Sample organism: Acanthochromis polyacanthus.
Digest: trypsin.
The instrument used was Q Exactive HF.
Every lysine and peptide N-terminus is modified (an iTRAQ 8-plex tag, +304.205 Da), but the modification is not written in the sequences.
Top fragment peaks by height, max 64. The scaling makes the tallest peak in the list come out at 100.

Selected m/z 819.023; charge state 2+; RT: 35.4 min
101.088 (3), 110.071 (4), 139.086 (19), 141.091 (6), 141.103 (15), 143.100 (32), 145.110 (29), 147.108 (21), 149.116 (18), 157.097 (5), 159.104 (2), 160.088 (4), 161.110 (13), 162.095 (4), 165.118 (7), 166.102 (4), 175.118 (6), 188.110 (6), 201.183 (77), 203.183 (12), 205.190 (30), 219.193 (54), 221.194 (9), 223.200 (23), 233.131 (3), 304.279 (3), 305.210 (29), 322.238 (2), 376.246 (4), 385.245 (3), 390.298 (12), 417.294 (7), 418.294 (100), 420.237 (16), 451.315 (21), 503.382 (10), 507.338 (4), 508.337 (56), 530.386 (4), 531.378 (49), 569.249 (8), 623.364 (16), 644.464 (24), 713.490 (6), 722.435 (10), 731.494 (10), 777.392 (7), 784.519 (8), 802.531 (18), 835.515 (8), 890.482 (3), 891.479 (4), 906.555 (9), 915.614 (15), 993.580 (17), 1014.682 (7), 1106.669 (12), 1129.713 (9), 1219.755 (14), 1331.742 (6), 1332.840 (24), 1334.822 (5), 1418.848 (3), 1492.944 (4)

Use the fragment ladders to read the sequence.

Neutral mass 1636.031 Da (precursor m/z 819.023, 2+).

y ladder as read from the C-terminus, with water plus a proton (19.018) as the base:
y1 451.315: +432.297 = K(+304.21)
y2 508.337: +57.022 = G
y3 623.364: +115.027 = D
y4 722.435: +99.071 = V
y5 835.515: +113.080 = L/I
y6 906.555: +71.040 = A
y7 993.580: +87.025 = S
y8 1106.669: +113.089 = L/I
y9 1219.755: +113.086 = L/I
Interval from the last y ion to the full peptide (MH+): 417.28 = L/I with the terminal +304.21

Beginning at a proton (1.007), read the b ions from the N-terminus:
b1 418.294: +417.287 = L/I with the terminal +304.21
b2 531.378: +113.084 = L/I
b3 644.464: +113.086 = L/I
b4 731.494: +87.030 = S
b5 802.531: +71.037 = A
b6 915.614: +113.083 = L/I
b7 1014.682: +99.068 = V
b8 1129.713: +115.031 = D
MH+ - H2O - last b ion: 489.32 = a gap, perhaps G + K(+304.21)

Peptide match LILSALVDGK; calc. mass 1636.038 Da. The masses do not tell L from I, so that choice is not read from the ladders.

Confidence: 99%
Fragment annotation: 418.294 = b1, 508.337 = y2, 531.378 = b2, 305.210 = cleaved tag, 644.464 = b3, 451.315 = y1, 802.531 = b5, 993.580 = y7, 623.364 = y3, 915.614 = b6, 1219.755 = y9, 1106.669 = y8, 390.298 = a1, 731.494 = b4, 722.435 = y4, 503.382 = a2, 1129.713 = b8, 906.555 = y6, 835.515 = y5, 784.519 = b5-H2O, 1014.682 = b7, 713.490 = b4-H2O, 385.245 = int. ILSA